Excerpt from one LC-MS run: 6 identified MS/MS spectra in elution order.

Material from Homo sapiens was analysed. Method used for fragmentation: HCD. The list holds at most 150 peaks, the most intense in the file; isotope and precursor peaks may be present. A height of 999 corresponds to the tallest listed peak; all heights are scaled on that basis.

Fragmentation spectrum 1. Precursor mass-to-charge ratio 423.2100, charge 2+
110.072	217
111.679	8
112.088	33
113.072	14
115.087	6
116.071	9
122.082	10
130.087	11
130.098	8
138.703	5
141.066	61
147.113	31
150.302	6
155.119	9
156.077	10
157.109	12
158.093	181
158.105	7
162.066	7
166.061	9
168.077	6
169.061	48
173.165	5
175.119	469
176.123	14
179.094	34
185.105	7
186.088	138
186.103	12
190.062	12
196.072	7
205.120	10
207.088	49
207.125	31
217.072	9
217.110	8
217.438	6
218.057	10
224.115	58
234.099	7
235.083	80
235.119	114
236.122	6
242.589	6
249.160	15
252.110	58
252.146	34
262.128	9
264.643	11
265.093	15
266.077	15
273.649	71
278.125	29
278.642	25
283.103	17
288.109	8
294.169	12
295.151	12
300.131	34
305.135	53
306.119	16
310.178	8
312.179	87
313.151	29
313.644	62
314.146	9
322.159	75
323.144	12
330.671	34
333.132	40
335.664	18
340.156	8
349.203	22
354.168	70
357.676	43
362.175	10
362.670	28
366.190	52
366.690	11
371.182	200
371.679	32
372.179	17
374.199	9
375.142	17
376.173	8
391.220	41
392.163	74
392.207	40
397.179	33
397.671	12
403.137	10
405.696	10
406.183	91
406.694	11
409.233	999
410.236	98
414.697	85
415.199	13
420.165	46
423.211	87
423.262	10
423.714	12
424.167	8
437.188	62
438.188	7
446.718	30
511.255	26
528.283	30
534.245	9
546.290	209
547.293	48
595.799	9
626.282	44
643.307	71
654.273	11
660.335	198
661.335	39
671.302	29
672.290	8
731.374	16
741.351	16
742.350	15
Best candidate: NANHPHR
Reliability: 99%
Alternative assignments: n/a
Precursor error: +0.3 ppm | Taxon: Homo sapiens
Peak assignments:
110.072 immonium H
112.088 immonium R-17
157.109 y1-18
158.093 a2
168.077 b2-18
169.061 b2-17
175.119 y1
176.123 y1+i
186.088 b2
207.125 HP-28 internal
224.115 NH-28 internal
235.119 HP internal
236.122 HP internal+i
252.110 NH internal
273.649 y4(2+)
283.103 b3-17
294.169 y2-18
295.151 y2-17
300.131 b3
312.179 y2
322.159 y5-17(2+)
323.144 ANH internal
330.671 y5(2+)
357.676 y6-17(2+)
366.190 y6(2+)
366.690 y6(2+)+i
372.179 HPH internal
391.220 y3-18
392.207 y3-17
409.233 y3
410.236 y3+i
414.697 p-17(2+)
415.199 p-17(2+)+i
420.165 b4-17
423.211 p(2+)
423.714 p(2+)+i
437.188 b4
438.188 b4+i
528.283 y4-18
534.245 b5
546.290 y4
547.293 y4+i
643.307 y5-17
654.273 b6-17
660.335 y5
661.335 y5+i
671.302 b6
731.374 y6

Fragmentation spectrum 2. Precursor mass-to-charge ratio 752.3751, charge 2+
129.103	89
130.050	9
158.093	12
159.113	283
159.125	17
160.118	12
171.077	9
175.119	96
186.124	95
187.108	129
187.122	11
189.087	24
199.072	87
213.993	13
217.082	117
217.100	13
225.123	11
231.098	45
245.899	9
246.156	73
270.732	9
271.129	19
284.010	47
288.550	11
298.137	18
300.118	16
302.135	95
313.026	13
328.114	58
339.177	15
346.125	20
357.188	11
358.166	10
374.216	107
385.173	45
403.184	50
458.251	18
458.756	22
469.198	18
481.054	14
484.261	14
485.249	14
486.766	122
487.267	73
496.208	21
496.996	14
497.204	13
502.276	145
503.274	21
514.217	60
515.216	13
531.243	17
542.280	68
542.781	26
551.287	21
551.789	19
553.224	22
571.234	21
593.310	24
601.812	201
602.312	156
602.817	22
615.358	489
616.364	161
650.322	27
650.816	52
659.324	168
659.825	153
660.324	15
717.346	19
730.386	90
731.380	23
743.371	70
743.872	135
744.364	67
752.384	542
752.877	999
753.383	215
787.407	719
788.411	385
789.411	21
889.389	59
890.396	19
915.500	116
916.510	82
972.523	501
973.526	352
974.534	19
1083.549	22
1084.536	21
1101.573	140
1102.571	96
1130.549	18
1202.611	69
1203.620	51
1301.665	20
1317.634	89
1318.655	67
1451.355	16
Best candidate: SVDTEGKGDIQQAR
Reliability: 99%
Alternative assignments: n/a
Precursor error: +2.1 ppm | Taxon: Homo sapiens
Peak assignments:
158.093 y1-17
159.113 a2
160.118 a2+i
175.119 y1
186.124 GK internal
187.108 b2
189.087 DT-28 internal
199.072 DT-18 internal
217.082 DT internal
231.098 TE internal
246.156 y2
302.135 b3
328.114 DTE-18 internal
346.125 DTE internal
357.188 y3-17
374.216 y3
385.173 b4-18
403.184 b4
458.251 y8(2+)
484.261 y4-18
485.249 y4-17
486.766 y9(2+)
487.267 y9(2+)+i
502.276 y4
514.217 b5-18
515.216 b5-18+i
542.280 y10-18(2+)
542.781 y10-18(2+)+i
551.287 y10(2+)
551.789 y10(2+)+i
571.234 b6-18
601.812 y11(2+)
602.312 y11(2+)+i
602.817 y11(2+)+2i
615.358 y5
616.364 y5+i
650.322 y12-18(2+)
650.816 y12-17(2+)
659.324 y12(2+)
659.825 y12(2+)+i
660.324 y12(2+)+2i
717.346 b7
730.386 y6
743.371 p-18(2+)
787.407 y7
788.411 y7+i
789.411 y7+2i
889.389 b9
890.396 b9+i
915.500 y8
916.510 y8+i
972.523 y9
973.526 y9+i
974.534 y9+2i
1083.549 y10-18
1084.536 y10-17
1101.573 y10
1102.571 y10+i
1202.611 y11
1203.620 y11+i
1317.634 y12

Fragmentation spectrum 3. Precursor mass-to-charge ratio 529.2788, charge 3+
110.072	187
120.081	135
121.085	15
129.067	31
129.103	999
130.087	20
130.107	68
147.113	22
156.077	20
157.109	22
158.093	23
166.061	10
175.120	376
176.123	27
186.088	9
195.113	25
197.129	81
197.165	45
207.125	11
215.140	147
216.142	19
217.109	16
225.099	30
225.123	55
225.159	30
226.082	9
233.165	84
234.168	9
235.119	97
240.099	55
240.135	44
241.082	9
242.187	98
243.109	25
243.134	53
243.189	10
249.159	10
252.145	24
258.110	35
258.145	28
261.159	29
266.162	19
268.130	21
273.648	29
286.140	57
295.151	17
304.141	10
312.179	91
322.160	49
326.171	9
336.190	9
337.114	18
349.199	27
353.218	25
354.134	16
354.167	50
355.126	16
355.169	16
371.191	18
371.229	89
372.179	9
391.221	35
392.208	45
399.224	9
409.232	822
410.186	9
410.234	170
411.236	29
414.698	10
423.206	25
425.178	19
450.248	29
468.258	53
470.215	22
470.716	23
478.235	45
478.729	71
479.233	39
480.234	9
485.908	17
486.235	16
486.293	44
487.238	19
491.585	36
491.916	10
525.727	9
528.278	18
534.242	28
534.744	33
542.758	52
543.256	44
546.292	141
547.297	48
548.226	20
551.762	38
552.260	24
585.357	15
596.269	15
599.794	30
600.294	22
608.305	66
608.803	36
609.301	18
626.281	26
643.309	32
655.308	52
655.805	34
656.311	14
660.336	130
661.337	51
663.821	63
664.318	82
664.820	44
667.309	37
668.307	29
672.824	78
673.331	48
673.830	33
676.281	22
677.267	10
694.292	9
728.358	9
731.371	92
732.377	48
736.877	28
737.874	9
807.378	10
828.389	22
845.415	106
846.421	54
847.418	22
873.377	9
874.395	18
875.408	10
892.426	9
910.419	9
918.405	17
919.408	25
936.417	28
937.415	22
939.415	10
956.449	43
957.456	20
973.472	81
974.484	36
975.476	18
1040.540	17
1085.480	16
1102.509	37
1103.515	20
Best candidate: LKELEQNANHPHR
Reliability: 99%
Alternative assignments: n/a
Precursor error: +1.6 ppm | Taxon: Homo sapiens
Peak assignments:
110.072 immonium H
157.109 y1-18
158.093 y1-17
175.120 y1
176.123 y1+i
186.088 NA internal
207.125 HP-28 internal
215.140 EL-28 internal
216.142 EL-28 internal+i
225.123 EL-18 internal
225.159 b2-17
235.119 HP internal
240.099 EQ-18 internal
240.135 KE-18 internal
242.187 b2
243.109 QN internal
243.134 EL internal
243.189 b2+i
258.110 EQ internal
258.145 KE internal
273.648 y4(2+)
295.151 y2-17
312.179 y2
322.160 y5-17(2+)
353.218 b3-18
354.167 ELE-18 internal
355.169 ELE-18 internal+i
371.191 LEQ internal
371.229 b3
372.179 ELE internal
391.221 y3-18
392.208 y3-17
409.232 y3
410.234 y3+i
411.236 y3+2i
414.698 y7-17(2+)
423.206 y7(2+)
478.729 y8-17(2+)
479.233 y8-17(2+)+i
487.238 y8(2+)
491.585 y12(3+)
491.916 y12(3+)+i
528.278 y4-18
542.758 y9-18(2+)
543.256 y9-18(2+)+i
546.292 y4
547.297 y4+i
551.762 y9(2+)
552.260 y9(2+)+i
599.794 y10-17(2+)
600.294 y10-17(2+)+i
608.305 y10(2+)
608.803 y10(2+)+i
609.301 y10(2+)+2i
643.309 y5-17
660.336 y5
661.337 y5+i
663.821 y11-18(2+)
664.318 y11-17(2+)
664.820 y11-17(2+)+i
672.824 y11(2+)
673.331 y11(2+)+i
673.830 y11(2+)+2i
728.358 y12-17(2+)
731.371 y6
732.377 y6+i
736.877 y12(2+)
828.389 y7-17
845.415 y7
846.421 y7+i
847.418 y7+2i
956.449 y8-17
957.456 y8-17+i
973.472 y8
974.484 y8+i
1040.540 b9
1085.480 y9-17
1102.509 y9
1103.515 y9+i

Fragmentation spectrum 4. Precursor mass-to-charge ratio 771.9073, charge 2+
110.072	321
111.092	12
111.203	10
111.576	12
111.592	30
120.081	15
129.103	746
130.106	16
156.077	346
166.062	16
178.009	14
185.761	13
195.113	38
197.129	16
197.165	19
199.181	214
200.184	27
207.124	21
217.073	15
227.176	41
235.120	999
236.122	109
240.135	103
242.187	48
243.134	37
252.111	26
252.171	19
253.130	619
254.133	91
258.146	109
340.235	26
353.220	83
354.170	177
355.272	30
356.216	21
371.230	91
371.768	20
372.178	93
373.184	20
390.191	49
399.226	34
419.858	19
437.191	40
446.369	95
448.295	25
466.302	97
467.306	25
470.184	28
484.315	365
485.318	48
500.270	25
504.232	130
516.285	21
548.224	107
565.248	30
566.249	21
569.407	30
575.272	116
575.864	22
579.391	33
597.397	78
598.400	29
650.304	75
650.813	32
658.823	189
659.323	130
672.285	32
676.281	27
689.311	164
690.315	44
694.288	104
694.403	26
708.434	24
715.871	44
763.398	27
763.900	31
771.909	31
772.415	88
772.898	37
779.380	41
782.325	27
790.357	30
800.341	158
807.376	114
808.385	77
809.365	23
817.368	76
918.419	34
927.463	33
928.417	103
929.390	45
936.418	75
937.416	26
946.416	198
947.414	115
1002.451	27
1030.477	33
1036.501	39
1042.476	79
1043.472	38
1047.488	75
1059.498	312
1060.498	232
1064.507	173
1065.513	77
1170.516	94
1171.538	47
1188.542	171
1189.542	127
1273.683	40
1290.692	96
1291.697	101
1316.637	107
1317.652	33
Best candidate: LLKELEQNANHPH
Reliability: 99%
Alternative assignments: n/a
Precursor error: +3.2 ppm | Taxon: Homo sapiens
Peak assignments:
110.072 immonium H
156.077 y1
199.181 a2
200.184 a2+i
227.176 b2
235.120 y2-18
236.122 y2-18+i
240.135 KE-18 internal
242.187 LK internal
243.134 EL internal
252.111 NH internal
253.130 y2
254.133 y2+i
258.146 KE internal
353.220 LKE-18 internal
355.272 b3
371.230 LKE internal
372.178 y3-18
373.184 y3-18+i
390.191 y3
437.191 NANH internal
466.302 b4-18
467.306 b4-18+i
484.315 b4
485.318 b4+i
500.270 KELE internal
504.232 y4
569.407 a5
575.272 y5
579.391 b5-18
597.397 b5
598.400 b5+i
650.304 y11-17(2+)
658.823 y11(2+)
659.323 y11(2+)+i
672.285 y6-17
689.311 y6
690.315 y6+i
708.434 b6-18
763.398 p-17(2+)
763.900 p-17(2+)+i
771.909 p(2+)
800.341 y7-17
817.368 y7
929.390 y8-17
946.416 y8
947.414 y8+i
1042.476 y9-17
1043.472 y9-17+i
1059.498 y9
1060.498 y9+i
1188.542 y10
1189.542 y10+i
1290.692 b11
1291.697 b11+i
1316.637 y11

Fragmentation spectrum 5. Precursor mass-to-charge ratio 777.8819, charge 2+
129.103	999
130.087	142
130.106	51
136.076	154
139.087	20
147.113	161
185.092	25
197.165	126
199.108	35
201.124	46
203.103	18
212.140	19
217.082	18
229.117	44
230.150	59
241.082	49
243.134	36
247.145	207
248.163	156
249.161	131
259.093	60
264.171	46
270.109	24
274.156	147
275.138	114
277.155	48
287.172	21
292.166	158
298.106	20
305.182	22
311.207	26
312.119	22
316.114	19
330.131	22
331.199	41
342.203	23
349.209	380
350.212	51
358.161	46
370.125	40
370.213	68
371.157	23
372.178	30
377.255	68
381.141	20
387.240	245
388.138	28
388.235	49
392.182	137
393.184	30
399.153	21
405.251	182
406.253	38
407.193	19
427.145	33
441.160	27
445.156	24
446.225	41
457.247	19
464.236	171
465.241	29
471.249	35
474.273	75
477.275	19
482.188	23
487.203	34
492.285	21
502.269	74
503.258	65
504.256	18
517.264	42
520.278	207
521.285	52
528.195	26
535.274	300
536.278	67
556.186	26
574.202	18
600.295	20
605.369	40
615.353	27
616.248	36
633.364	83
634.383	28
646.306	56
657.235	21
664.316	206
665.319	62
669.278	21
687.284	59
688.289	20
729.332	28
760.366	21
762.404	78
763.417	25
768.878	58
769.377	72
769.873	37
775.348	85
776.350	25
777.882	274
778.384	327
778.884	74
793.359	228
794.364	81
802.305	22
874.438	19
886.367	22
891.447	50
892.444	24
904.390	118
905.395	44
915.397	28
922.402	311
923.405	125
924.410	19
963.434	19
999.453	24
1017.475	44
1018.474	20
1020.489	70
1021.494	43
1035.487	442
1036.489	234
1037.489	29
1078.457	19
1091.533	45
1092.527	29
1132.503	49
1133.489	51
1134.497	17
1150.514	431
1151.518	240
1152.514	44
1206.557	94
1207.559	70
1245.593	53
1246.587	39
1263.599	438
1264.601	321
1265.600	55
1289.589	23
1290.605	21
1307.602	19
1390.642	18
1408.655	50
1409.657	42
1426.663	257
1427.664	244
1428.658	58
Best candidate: KYLDLEEEADTTK
Reliability: 99%
Alternative assignments: n/a
Precursor error: +2.0 ppm | Taxon: Homo sapiens
Peak assignments:
129.103 y1-18
130.087 y1-17
130.106 y1-18+i
136.076 immonium Y
147.113 y1
185.092 TT-18 internal
201.124 LD-28 internal
203.103 TT internal
217.082 DT internal
229.117 LD internal
230.150 y2-18
241.082 EE-18 internal
243.134 LE internal
248.163 y2
249.161 YL-28 internal
259.093 EE internal
264.171 a2
274.156 b2-18
275.138 b2-17
277.155 YL internal
292.166 b2
298.106 EAD-18 internal
312.119 EEA-18 internal
316.114 EAD internal
330.131 EEA internal
331.199 y3-18
342.203 LDL internal
349.209 y3
350.212 y3+i
358.161 DLE internal
370.125 EEE-18 internal
372.178 LEE internal
377.255 a3
387.240 b3-18
388.138 EEE internal
392.182 YLD internal
393.184 YLD internal+i
405.251 b3
406.253 b3+i
445.156 EEAD internal
446.225 b7(2+)
464.236 y4
465.241 y4+i
471.249 LDLE internal
487.203 DLEE internal
492.285 a4
502.269 b4-18
517.264 y5-18
520.278 b4
521.285 b4+i
535.274 y5
536.278 y5+i
605.369 a5
615.353 b5-18
633.364 b5
646.306 y6-18
664.316 y6
665.319 y6+i
762.404 b6
768.878 p-18(2+)
769.377 p-17(2+)
769.873 p-17(2+)+i
775.348 y7-18
776.350 y7-18+i
777.882 p(2+)
778.384 p(2+)+i
778.884 p(2+)+2i
793.359 y7
794.364 y7+i
891.447 b7
892.444 b7+i
904.390 y8-18
905.395 y8-18+i
922.402 y8
923.405 y8+i
924.410 y8+2i
1017.475 y9-18
1018.474 y9-18+i
1020.489 b8
1021.494 b8+i
1035.487 y9
1036.489 y9+i
1037.489 y9+2i
1091.533 b9
1092.527 b9+i
1132.503 y10-18
1133.489 y10-17
1134.497 y10-17+i
1150.514 y10
1151.518 y10+i
1152.514 y10+2i
1206.557 b10
1207.559 b10+i
1245.593 y11-18
1246.587 y11-18+i
1263.599 y11
1264.601 y11+i
1265.600 y11+2i
1289.589 b11-18
1307.602 b11
1390.642 b12-18
1408.655 b12
1409.657 b12+i
1426.663 y12
1427.664 y12+i
1428.658 y12+2i

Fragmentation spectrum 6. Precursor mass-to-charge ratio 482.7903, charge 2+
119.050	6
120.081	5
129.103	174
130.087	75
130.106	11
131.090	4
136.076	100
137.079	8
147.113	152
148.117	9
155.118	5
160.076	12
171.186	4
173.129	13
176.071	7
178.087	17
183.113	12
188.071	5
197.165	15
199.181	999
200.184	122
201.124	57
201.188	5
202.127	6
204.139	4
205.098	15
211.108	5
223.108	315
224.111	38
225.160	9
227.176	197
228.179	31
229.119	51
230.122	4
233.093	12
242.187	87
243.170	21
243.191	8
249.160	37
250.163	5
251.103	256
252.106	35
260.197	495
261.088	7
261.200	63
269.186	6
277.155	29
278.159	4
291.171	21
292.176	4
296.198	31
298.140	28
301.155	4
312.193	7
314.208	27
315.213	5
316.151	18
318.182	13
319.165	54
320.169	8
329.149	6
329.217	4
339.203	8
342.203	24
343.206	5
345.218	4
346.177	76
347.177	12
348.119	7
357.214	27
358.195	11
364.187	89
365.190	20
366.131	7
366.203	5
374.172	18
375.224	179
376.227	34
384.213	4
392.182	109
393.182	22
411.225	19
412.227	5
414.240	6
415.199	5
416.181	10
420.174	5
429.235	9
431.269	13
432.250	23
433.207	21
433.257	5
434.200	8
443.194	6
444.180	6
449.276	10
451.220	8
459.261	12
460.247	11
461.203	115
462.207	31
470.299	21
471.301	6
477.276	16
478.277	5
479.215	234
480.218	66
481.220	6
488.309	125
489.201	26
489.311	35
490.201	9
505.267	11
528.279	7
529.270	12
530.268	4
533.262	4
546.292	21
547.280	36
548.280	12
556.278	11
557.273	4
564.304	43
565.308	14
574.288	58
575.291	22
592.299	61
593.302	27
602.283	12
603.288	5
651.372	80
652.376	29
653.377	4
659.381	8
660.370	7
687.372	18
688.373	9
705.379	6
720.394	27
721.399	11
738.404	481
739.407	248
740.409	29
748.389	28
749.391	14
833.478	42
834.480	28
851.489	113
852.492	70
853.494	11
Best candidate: ILSYLDLK
Reliability: 99%
Alternative assignments: n/a
Precursor error: +2.0 ppm | Taxon: Homo sapiens
Peak assignments:
129.103 y1-18
130.087 y1-17
130.106 y1-18+i
131.090 y1-17+i
136.076 immonium Y
137.079 immonium Y+i
147.113 y1
148.117 y1+i
173.129 LS-28 internal
183.113 LS-18 internal
199.181 a2
200.184 a2+i
201.124 LS internal
201.188 a2+2i
202.127 LS internal+i
223.108 SY-28 internal
224.111 SY-28 internal+i
227.176 b2
228.179 b2+i
229.119 LD internal
230.122 LD internal+i
233.093 SY-18 internal
242.187 y2-18
243.170 y2-17
243.191 y2-18+i
249.160 YL-28 internal
250.163 YL-28 internal+i
251.103 SY internal
252.106 SY internal+i
260.197 y2
261.200 y2+i
277.155 YL internal
278.159 YL internal+i
296.198 b3-18
314.208 b3
315.213 b3+i
342.203 LDL internal
343.206 LDL internal+i
346.177 LSY-18 internal
347.177 LSY-18 internal+i
357.214 y3-18
358.195 y3-17
364.187 LSY internal
365.190 LSY internal+i
375.224 y3
376.227 y3+i
392.182 YLD internal
393.182 YLD internal+i
449.276 a4
459.261 b4-18
470.299 y4-18
471.301 y4-18+i
477.276 b4
478.277 b4+i
479.215 SYLD internal
480.218 SYLD internal+i
481.220 SYLD internal+2i
488.309 y4
489.311 y4+i
505.267 YLDL internal
651.372 y5
652.376 y5+i
653.377 y5+2i
687.372 b6-18
688.373 b6-18+i
705.379 b6
720.394 y6-18
721.399 y6-18+i
738.404 y6
739.407 y6+i
740.409 y6+2i
833.478 y7-18
834.480 y7-18+i
851.489 y7
852.492 y7+i
853.494 y7+2i